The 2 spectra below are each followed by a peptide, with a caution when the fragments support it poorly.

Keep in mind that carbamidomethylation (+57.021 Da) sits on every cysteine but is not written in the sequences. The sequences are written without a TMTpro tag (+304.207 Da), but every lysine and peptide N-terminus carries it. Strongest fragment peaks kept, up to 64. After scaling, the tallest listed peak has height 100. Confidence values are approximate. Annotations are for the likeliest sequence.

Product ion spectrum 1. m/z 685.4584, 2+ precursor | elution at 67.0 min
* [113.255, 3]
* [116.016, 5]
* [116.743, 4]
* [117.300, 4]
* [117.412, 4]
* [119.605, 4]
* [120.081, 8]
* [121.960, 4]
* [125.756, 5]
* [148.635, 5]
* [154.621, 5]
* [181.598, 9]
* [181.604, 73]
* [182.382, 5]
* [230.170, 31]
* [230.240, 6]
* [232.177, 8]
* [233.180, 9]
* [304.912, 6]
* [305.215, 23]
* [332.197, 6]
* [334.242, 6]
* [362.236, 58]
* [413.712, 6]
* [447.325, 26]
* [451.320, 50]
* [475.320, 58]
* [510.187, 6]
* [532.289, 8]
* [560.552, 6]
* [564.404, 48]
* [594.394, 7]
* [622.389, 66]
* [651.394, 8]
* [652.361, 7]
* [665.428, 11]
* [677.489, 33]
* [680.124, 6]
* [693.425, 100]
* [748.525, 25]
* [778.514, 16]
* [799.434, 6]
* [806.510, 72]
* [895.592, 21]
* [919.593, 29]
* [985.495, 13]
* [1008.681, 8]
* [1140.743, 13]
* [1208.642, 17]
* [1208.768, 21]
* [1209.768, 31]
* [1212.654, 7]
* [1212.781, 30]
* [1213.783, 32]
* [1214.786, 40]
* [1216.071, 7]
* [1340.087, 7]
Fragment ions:
451.320 y1
564.404 y2
677.489 y3
748.525 y4
895.592 y5
1008.681 y6
362.236 b1
475.320 b2
622.389 b3
693.425 b4
806.510 b5
919.593 b6
334.242 a1
447.325 a2
594.394 a3
665.428 a4
778.514 a5
332.197 internal LFA
120.081 immonium F
305.215 tag ion
Candidates:
  GLFALLK - 50%
  GIFAIIK - 50%
I/L variants: identical fragment masses.

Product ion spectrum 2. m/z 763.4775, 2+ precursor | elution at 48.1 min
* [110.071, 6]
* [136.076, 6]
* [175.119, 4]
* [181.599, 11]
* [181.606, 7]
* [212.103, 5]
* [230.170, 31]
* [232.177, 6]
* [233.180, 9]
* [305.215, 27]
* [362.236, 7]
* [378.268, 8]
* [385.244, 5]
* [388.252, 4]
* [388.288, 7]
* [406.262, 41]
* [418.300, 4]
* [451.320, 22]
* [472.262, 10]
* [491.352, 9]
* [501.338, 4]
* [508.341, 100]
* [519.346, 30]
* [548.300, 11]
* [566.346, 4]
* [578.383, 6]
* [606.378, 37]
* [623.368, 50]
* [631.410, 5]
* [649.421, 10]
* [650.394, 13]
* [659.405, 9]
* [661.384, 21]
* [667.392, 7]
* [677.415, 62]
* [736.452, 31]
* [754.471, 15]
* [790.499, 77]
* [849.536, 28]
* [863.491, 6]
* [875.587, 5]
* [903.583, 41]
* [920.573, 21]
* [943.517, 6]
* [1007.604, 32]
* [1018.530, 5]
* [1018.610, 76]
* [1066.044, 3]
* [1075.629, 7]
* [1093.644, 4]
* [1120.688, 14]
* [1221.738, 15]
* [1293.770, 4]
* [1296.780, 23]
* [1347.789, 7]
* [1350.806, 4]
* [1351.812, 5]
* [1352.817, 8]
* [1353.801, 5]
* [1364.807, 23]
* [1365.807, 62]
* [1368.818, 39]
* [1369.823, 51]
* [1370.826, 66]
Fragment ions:
451.320 y1
508.341 y2
623.368 y3
736.452 y4
849.536 y5
920.573 y6
1007.604 y7
1120.688 y8
406.262 b1
519.346 b2
606.378 b3
677.415 b4
790.499 b5
903.583 b6
1018.610 b7
1075.629 b8
501.338 b2-18
659.405 b4-18
378.268 a1
491.352 a2
578.383 a3
649.421 a4
875.587 a6
754.471 precursor-18^2+
385.244 internal LSAL
305.215 tag ion
Candidates:
  TLSALLDGK - 70%
  TLSALIDGK - 30%
I/L variants: identical fragment masses.

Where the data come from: This one is from Mus musculus. Reduction, alkylation, SP3 cleanup, trypsin/Lys-C digestion, TMTpro-16plex labelling, pooling, basic pH reverse-phase fractionation (24 fractions, 12 analysed), stage-tip desalting, LC-MS/MS on Orbitrap Eclipse. Experimental condition: multiplex: pooled TMTpro-16plex channels of mixed experimental conditions. For digestion, trypsin was used. Fragmentation: HCD; instrument: Orbitrap Eclipse.